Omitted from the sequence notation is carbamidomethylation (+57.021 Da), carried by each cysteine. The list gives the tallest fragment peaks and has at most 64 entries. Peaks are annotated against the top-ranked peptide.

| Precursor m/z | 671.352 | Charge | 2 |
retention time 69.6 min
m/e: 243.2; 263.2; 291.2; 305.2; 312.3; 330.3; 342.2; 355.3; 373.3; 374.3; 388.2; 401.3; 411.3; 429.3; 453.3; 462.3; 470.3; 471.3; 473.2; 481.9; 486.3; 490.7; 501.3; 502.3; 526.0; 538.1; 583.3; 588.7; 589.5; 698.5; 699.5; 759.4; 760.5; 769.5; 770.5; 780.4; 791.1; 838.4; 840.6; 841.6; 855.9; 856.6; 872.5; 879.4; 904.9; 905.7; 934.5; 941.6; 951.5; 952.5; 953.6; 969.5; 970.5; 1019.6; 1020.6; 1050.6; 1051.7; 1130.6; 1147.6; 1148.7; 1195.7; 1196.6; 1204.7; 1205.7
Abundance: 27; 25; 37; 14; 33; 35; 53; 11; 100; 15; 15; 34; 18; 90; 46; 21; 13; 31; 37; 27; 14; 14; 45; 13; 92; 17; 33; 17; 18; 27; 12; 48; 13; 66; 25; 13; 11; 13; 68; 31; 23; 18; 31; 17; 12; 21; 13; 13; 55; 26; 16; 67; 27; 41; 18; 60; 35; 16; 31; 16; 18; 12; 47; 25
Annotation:
373.3,y3 +PEK
486.3,y4 +L
759.4,y7 +GES
872.5,y8 +L
1019.6,y9 +F
1147.6,y10 +Q
1204.7,y11 +G
470.3,b4
583.3,b5 +L
769.5,b7 +GE
969.5,b9 +SL
1195.7,b11 +PE
355.3,y3-H2O
1130.6,y10-NH3
305.2,b3-H2O
453.3,b4-NH3
838.4,b8-H2O
951.5,b9-H2O
941.6,a9
374.3,y3 iso1
760.5,y7 iso1
770.5,b7 iso1
970.5,b9 iso1
1020.6,y9 iso1
1148.7,y10 iso1
1196.6,b11 iso1
1205.7,y11 iso1
Rank 1: HGQFLGESLPEK (confidence 0.90)
Mods: none
Intensity explained: 43%
Bonds covered: 9 of 11
Taxon: Bdellovibrio bacteriovorus

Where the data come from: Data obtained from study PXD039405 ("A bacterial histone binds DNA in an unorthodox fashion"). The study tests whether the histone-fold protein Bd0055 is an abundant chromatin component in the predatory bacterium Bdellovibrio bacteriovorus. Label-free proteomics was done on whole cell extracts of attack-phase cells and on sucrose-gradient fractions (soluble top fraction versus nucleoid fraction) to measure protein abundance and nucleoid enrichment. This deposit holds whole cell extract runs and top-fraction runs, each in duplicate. Proteins were cut into peptides with trypsin. Peptide fragmentation: CID. Fragment tolerance: 0.5 m/z.